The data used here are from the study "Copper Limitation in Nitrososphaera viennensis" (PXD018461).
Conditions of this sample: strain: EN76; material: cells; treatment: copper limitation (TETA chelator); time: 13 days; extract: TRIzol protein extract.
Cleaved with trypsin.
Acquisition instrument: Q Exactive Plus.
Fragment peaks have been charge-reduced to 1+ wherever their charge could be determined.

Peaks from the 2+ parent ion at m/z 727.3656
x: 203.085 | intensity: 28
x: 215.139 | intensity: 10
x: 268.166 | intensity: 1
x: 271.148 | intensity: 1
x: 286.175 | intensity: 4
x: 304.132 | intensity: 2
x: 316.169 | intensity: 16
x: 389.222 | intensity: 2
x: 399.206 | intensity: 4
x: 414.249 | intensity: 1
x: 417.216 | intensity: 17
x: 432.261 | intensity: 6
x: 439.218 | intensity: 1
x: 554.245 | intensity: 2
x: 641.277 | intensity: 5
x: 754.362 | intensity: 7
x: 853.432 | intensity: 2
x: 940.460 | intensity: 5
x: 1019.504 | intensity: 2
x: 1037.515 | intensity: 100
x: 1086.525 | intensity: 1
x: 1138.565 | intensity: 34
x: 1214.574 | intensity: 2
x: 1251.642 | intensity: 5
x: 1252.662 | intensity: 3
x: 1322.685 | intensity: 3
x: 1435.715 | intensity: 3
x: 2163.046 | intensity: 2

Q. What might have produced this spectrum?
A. MAITPSVLSDYEK (99%)

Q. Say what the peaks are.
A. y3+ = 439.22, y4+ = 554.25, y5+ = 641.28, y6+ = 754.36, y7+ = 853.43, y8+ = 940.46, y9+ = 1037.52, y10+ = 1138.57, y11+ = 1251.64, y12+ = 1322.69, b2+ = 203.09, b3+ = 316.17, b4+ = 417.22, y9-H2O+ = 1019.50, b4-H2O+ = 399.21, a4+ = 389.22, int. IT = 215.14, int. AIT-H2O = 268.17, int. AIT = 286.18